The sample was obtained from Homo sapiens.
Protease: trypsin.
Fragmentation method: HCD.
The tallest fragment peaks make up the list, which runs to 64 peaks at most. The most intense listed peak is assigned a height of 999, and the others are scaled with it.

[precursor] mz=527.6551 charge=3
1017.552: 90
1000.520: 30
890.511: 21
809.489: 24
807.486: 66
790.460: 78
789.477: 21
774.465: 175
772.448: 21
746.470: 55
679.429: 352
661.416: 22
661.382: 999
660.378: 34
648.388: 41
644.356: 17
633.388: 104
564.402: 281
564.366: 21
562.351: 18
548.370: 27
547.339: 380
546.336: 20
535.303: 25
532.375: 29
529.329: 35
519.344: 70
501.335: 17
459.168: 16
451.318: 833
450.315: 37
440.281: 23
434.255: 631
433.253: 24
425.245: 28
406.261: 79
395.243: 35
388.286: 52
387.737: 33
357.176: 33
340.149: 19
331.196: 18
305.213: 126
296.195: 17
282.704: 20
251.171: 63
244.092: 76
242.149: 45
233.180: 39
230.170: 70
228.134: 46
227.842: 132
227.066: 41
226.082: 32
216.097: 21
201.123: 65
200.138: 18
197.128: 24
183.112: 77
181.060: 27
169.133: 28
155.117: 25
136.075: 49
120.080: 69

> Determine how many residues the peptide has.
It contains 8 residues.

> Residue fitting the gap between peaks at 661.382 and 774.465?
The step is 113.083; leucine or isoleucine (L/I) has residue mass 113.084 and matches it.

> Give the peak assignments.
451.318 y1, 564.402 y2, 282.704 y2^2+, 679.429 y3, 807.486 y4, 434.255 b1, 547.339 b2, 661.382 b3, 774.465 b4, 1017.552 b6, 661.416 y3-18, 789.477 y4-18, 790.460 y4-17, 395.243 y4-18^2+, 529.329 b2-18, 644.356 b3-17, 1000.520 b6-17, 406.261 a1, 519.344 a2, 633.388 a3, 746.470 a4, 200.138 int(IN-28), 216.097 int(QD-28), 228.134 int(IN), 242.149 int(LQ), 244.092 int(QD), 357.176 int(LQD), 305.213 intact tag

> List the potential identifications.
[TMTpro]-EINLQDIK[TMTpro]
Match confidence: almost certain

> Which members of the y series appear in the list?
y1, y2, y3 and y4.